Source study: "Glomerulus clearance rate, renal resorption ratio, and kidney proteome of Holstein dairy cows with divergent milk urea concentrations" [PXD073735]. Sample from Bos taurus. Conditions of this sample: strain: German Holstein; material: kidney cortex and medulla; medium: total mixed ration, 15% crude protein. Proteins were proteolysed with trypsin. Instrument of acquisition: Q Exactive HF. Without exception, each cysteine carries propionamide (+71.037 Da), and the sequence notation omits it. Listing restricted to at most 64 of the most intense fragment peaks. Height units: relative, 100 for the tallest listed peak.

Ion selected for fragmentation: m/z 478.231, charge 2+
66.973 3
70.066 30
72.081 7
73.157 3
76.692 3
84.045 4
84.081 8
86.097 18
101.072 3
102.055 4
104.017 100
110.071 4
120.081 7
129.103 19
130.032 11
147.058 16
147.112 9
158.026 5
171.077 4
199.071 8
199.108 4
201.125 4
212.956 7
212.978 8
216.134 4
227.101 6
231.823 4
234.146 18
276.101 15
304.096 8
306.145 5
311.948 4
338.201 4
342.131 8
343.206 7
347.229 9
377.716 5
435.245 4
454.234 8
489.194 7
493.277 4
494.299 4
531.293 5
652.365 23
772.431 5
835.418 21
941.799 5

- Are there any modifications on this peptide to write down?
  No.

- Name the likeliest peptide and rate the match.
  - CESAFLSK (prob. 0.99)

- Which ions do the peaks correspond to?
  immonium E-H2O at 84.045, immonium K-NH3 at 84.081, immonium L/I at 86.097, immonium E at 102.055, immonium F at 120.081, y(1)-H2O at 129.103, a(1) at 147.058, y(1) at 147.112, y(2)-H2O at 216.134, y(2) at 234.146, a(2) at 276.101, b(2) at 304.096, internal-SAF at 306.145, y(3) at 347.229, y(4) at 494.299, y(6) at 652.365